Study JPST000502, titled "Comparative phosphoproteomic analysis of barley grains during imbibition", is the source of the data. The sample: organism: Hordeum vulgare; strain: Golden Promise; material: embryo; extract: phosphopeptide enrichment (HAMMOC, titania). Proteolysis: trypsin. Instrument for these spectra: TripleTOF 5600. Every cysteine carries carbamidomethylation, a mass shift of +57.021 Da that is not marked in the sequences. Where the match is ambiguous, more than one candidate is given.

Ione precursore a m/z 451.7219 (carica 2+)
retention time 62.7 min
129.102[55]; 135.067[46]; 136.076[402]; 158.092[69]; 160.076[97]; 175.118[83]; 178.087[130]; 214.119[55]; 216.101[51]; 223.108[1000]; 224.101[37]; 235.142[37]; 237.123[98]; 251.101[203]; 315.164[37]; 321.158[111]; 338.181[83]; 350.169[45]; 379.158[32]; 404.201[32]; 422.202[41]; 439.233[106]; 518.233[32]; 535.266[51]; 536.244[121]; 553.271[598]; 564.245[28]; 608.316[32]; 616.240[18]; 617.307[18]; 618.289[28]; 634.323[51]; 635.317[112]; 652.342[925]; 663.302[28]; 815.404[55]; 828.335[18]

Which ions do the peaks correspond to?
imm(Y) = 136.08 | y1-NH3 = 158.09 | y1 = 175.12 | int. VN = 214.12 | a2 = 223.11 | b2 = 251.10 | int. VNT = 315.16 | y2-NH3 = 321.16 | y2 = 338.18 | b3 = 350.17 | int. NTY = 379.16 | y3-NH3 = 422.20 | y3 = 439.23 | y4-H2O = 535.27 | y4-NH3 = 536.24 | y4 = 553.27 | y5-H2O = 634.32 | y5-NH3 = 635.32 | y5 = 652.34 | y6 = 815.40

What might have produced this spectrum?
SYVNTYR, 99%

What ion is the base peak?
m/z 223.108, ion a2, the first 2 residues (SY), charge 1+, minus CO.

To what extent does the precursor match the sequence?
Referenced to the computed m/z of 451.7220, the error is -0.1 ppm.